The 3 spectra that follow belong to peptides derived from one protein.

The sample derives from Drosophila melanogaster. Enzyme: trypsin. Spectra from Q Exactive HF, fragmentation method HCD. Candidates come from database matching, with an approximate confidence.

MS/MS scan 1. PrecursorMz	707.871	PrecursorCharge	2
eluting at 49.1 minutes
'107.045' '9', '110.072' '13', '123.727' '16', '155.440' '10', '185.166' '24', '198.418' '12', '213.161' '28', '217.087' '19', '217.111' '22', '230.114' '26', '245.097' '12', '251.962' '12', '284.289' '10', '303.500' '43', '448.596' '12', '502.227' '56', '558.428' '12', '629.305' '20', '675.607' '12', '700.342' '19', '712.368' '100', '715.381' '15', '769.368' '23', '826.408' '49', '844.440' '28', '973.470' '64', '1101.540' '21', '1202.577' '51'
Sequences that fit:
- VLTQFNPLPRDD (confidence 0.99)
Fragment annotation:
  185.166 a2
  213.161 b2
  230.114 internal TQ
  502.227 y4
  712.368 y6
  826.408 y7
  973.470 y8
  1101.540 y9
  1202.577 y10

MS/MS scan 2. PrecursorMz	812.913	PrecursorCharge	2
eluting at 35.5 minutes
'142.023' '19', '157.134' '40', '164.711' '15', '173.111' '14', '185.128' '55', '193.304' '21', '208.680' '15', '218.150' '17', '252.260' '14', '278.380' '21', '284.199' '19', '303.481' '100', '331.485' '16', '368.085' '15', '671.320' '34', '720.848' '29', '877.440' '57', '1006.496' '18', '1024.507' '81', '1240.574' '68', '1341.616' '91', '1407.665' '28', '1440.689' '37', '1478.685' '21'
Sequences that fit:
- ALVTSEFGTTRDEAK (confidence 0.99)
Fragment annotation:
  157.134 a2
  185.128 b2
  218.150 y2
  284.199 b3
  671.320 y12++
  720.848 y13++
  877.440 y8
  1006.496 y9-H2O
  1024.507 y9
  1240.574 y11
  1341.616 y12
  1407.665 b13
  1440.689 y13
  1478.685 b14

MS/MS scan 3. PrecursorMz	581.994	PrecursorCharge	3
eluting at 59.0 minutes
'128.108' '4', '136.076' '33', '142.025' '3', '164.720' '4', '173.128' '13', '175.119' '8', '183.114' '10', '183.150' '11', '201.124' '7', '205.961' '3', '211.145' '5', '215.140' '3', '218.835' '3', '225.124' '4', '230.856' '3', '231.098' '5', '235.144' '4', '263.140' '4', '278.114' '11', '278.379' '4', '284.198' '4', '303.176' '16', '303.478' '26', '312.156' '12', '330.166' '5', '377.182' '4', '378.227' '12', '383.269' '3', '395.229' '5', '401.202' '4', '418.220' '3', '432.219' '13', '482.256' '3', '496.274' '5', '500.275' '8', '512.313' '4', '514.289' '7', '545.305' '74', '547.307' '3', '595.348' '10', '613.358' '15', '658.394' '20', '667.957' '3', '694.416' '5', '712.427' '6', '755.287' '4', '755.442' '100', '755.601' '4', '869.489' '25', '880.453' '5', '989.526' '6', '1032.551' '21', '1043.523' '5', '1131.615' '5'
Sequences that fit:
- VTELGLVYNPILEQR (confidence 0.99)
Fragment annotation:
  136.076 imm Y
  173.128 a2
  175.119 y1
  183.114 b2-H2O
  183.150 internal PI-CO
  201.124 b2
  211.145 internal PI
  231.098 internal TE
  235.144 internal VY-CO
  263.140 internal VY
  278.114 internal YN
  284.198 internal LGL
  303.176 y2
  312.156 b3-H2O
  330.166 b3
  377.182 internal VYN
  378.227 y6++
  383.269 internal LGLV
  401.202 internal TELG
  432.219 y3
  482.256 b5-H2O
  500.275 b5
  545.305 y4
  595.348 b6-H2O
  613.358 b6
  658.394 y5
  694.416 b7-H2O
  712.427 b7
  755.442 y6
  869.489 y7
  989.526 b9
  1032.551 y8
  1131.615 y9

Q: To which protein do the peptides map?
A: Inositol-1-monophosphatase (Dmel\CG9391, Q7KTW5).

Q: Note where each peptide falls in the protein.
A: VTELGLVYNPILEQR (119-133), ALVTSEFGTTRDEAK (160-174), VLTQFNPLPRDD (267-278).

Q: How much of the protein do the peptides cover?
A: 42 out of 278 residues (15%).